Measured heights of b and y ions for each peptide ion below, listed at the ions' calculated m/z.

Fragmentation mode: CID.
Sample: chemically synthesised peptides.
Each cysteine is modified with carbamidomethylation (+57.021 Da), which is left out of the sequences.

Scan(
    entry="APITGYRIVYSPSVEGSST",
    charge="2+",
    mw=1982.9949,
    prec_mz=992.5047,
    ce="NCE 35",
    peaks=[
    (282.181,1,"b3+"),
    (294.130,1,"y3+"),
    (351.151,1,"y4+"),
    (383.229,1,"b4+"),
    (440.250,1,"b5+"),
    (480.194,6,"y5+"),
    (486.287,1,"b9++"),
    (579.262,2,"y6+"),
    (603.314,2,"b6+"),
    (611.335,1,"b11++"),
    (659.861,1,"b12++"),
    (666.294,1,"y7+"),
    (691.352,1,"y13++"),
    (703.377,1,"b13++"),
    (752.912,1,"b14++"),
    (759.415,7,"b7+"),
    (763.347,52,"y8+"),
    (772.883,1,"y14++"),
    (801.394,1,"y15++"),
    (817.433,10,"b15++"),
    (845.944,5,"b16++"),
    (850.379,55,"y9+"),
    (872.499,12,"b8+"),
    (889.460,13,"b17++"),
    (908.460,1,"y17++"),
    (932.976,11,"b18++"),
    (956.986,3,"y18++"),
    (971.567,50,"b9+"),
    (1013.442,17,"y10+"),
    (1112.511,6,"y11+"),
    (1134.631,100,"b10+"),
    (1221.663,73,"b11+"),
    (1225.595,3,"y12+"),
    (1318.715,1,"b12+"),
    (1381.696,4,"y13+"),
    (1405.747,4,"b13+"),
    (1504.816,21,"b14+"),
    (1544.759,2,"y14+"),
    (1601.781,4,"y15+"),
    (1633.858,6,"b15+"),
    (1690.880,1,"b16+"),
    (1702.828,4,"y16+"),
    (1777.912,1,"b17+"),
    (1815.912,1,"y17+"),
    (1864.944,1,"b18+")
]
)

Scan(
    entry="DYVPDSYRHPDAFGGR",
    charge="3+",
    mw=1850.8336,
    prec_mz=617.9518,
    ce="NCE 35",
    peaks=[
    (175.119,1,"y1+"),
    (232.140,1,"y2+"),
    (254.137,1,"y5++"),
    (279.098,12,"b2+"),
    (289.162,1,"y3+"),
    (311.651,1,"y6++"),
    (360.177,5,"y7++"),
    (378.166,3,"b3+"),
    (428.707,1,"y8++"),
    (436.230,1,"y4+"),
    (475.219,1,"b4+"),
    (498.725,1,"b8++"),
    (507.267,3,"y5+"),
    (567.254,1,"b9++"),
    (588.289,1,"y10++"),
    (590.246,1,"b5+"),
    (622.294,1,"y6+"),
    (631.805,4,"y11++"),
    (673.294,1,"b11++"),
    (677.278,1,"b6+"),
    (689.318,2,"y12++"),
    (708.813,1,"b12++"),
    (719.347,2,"y7+"),
    (737.845,100,"y13++"),
    (782.347,1,"b13++"),
    (787.379,10,"y14++"),
    (810.857,1,"b14++"),
    (840.341,1,"b7+"),
    (856.406,1,"y8+"),
    (868.911,1,"y15++"),
    (996.442,1,"b8+"),
    (1012.507,1,"y9+"),
    (1133.501,1,"b9+")
]
)

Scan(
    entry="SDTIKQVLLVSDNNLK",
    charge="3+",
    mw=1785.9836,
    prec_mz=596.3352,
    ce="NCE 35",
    peaks=[
    (203.066,1,"b2+"),
    (260.197,1,"y2+"),
    (273.150,1,"b5++"),
    (302.158,1,"y5++"),
    (304.114,1,"b3+"),
    (337.179,1,"b6++"),
    (345.674,3,"y6++"),
    (374.240,1,"y3+"),
    (386.714,5,"b7++"),
    (395.209,22,"y7++"),
    (417.198,6,"b4+"),
    (443.256,24,"b8++"),
    (451.751,15,"y8++"),
    (488.283,7,"y4+"),
    (499.798,76,"b9++"),
    (545.293,8,"b5+"),
    (549.332,55,"b10++"),
    (557.827,4,"y10++"),
    (603.310,28,"y5+"),
    (650.361,7,"b12++"),
    (673.352,5,"b6+"),
    (685.904,3,"y12++"),
    (690.342,100,"y6+"),
    (707.383,4,"b13++"),
    (742.446,7,"y13++"),
    (764.404,9,"b14++"),
    (772.420,18,"b7+"),
    (789.410,43,"y7+"),
    (792.970,9,"y14++"),
    (820.946,13,"b15++"),
    (850.483,2,"y15++"),
    (885.504,21,"b8+"),
    (902.494,16,"y8+"),
    (998.588,24,"b9+"),
    (1015.578,2,"y9+"),
    (1097.656,1,"b10+"),
    (1114.647,1,"y10+"),
    (1184.688,1,"b11+"),
    (1299.715,1,"b12+")
]
)

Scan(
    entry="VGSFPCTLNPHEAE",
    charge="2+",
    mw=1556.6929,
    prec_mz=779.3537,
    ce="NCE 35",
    peaks=[
    (219.098,1,"y2+"),
    (244.129,1,"b3+"),
    (348.140,1,"y3+"),
    (391.198,6,"b4+"),
    (405.193,1,"y7++"),
    (455.717,1,"y8++"),
    (485.199,16,"y4+"),
    (488.250,1,"b5+"),
    (582.252,42,"y5+"),
    (584.259,53,"y10++"),
    (605.787,2,"b11++"),
    (648.281,4,"b6+"),
    (657.793,20,"y11++"),
    (670.309,20,"b12++"),
    (696.295,32,"y6+"),
    (701.309,4,"y12++"),
    (705.827,23,"b13++"),
    (729.820,4,"y13++"),
    (749.329,2,"b7+"),
    (809.379,7,"y7+"),
    (862.413,10,"b8+"),
    (910.427,9,"y8+"),
    (976.456,13,"b9+"),
    (1070.457,6,"y9+"),
    (1073.508,1,"b10+"),
    (1167.510,100,"y10+"),
    (1210.567,4,"b11+"),
    (1314.578,1,"y11+"),
    (1339.610,1,"b12+"),
    (1401.610,1,"y12+"),
    (1410.647,1,"b13+"),
    (1458.632,1,"y13+")
]
)

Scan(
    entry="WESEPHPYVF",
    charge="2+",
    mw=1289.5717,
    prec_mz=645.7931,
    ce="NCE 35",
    peaks=[
    (265.155,6,"y2+"),
    (316.129,40,"b2+"),
    (380.195,1,"y6++"),
    (383.661,1,"b6++"),
    (403.161,7,"b3+"),
    (428.218,2,"y3+"),
    (432.188,1,"b7++"),
    (488.232,1,"y8++"),
    (525.271,24,"y4+"),
    (532.204,13,"b4+"),
    (563.254,71,"b9++"),
    (662.330,2,"y5+"),
    (759.382,47,"y6+"),
    (766.315,18,"b6+"),
    (863.368,1,"b7+"),
    (888.425,8,"y7+"),
    (975.457,100,"y8+"),
    (1026.432,7,"b8+"),
    (1104.500,7,"y9+"),
    (1125.500,11,"b9+")
]
)

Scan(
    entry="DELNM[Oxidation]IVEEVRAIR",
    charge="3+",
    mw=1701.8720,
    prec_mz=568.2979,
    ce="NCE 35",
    peaks=[
    (175.119,1,"y1+"),
    (245.077,23,"b2+"),
    (258.174,1,"y4++"),
    (288.203,1,"y2+"),
    (307.708,4,"y5++"),
    (358.161,5,"b3+"),
    (359.240,1,"y3+"),
    (372.230,4,"y6++"),
    (436.751,13,"y7++"),
    (472.204,2,"b4+"),
    (486.285,14,"y8++"),
    (515.341,1,"y4+"),
    (542.827,14,"y9++"),
    (614.410,1,"y5+"),
    (616.345,21,"y10++"),
    (619.239,2,"b5+"),
    (673.366,98,"y11++"),
    (708.345,1,"b12++"),
    (729.909,100,"y12++"),
    (732.323,3,"b6+"),
    (743.452,1,"y6+"),
    (794.430,1,"y13++"),
    (831.392,1,"b7+"),
    (960.434,1,"b8+"),
    (971.563,1,"y8+"),
    (1089.477,1,"b9+"),
    (1188.545,1,"b10+")
]
)

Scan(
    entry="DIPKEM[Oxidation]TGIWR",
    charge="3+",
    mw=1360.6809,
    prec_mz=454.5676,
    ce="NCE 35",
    peaks=[
    (175.119,1,"y1+"),
    (181.103,1,"y2++"),
    (227.637,1,"b4++"),
    (229.118,12,"b2+"),
    (237.645,1,"y3++"),
    (266.156,1,"y4++"),
    (292.158,1,"b5++"),
    (316.679,1,"y5++"),
    (326.171,1,"b3+"),
    (361.198,1,"y2+"),
    (365.676,1,"b6++"),
    (390.197,1,"y6++"),
    (416.199,1,"b7++"),
    (454.266,1,"b4+"),
    (454.718,1,"y7++"),
    (474.282,1,"y3+"),
    (501.252,1,"b9++"),
    (518.766,1,"y8++"),
    (531.304,1,"y4+"),
    (567.292,100,"y9++"),
    (583.309,1,"b5+"),
    (594.292,1,"b10++"),
    (632.352,1,"y5+"),
    (730.344,1,"b6+"),
    (779.387,1,"y6+"),
    (831.392,1,"b7+"),
    (888.413,1,"b8+"),
    (908.429,1,"y7+"),
    (1187.577,1,"b10+")
]
)

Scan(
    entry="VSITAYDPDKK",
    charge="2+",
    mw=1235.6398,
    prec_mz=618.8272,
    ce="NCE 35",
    peaks=[
    (187.108,3,"b2+"),
    (275.208,48,"y2+"),
    (300.192,2,"b3+"),
    (301.661,1,"y5++"),
    (383.193,9,"y6++"),
    (390.235,1,"y3+"),
    (401.239,11,"b4+"),
    (418.711,2,"y7++"),
    (469.235,24,"y8++"),
    (472.277,9,"b5+"),
    (487.287,100,"y4+"),
    (525.777,54,"y9++"),
    (569.293,44,"y10++"),
    (602.314,25,"y5+"),
    (635.340,5,"b6+"),
    (750.367,49,"b7+"),
    (765.378,81,"y6+"),
    (836.415,67,"y7+"),
    (847.420,1,"b8+"),
    (937.463,87,"y8+"),
    (962.447,49,"b9+"),
    (1050.547,12,"y9+"),
    (1090.542,8,"b10+"),
    (1137.579,3,"y10+")
]
)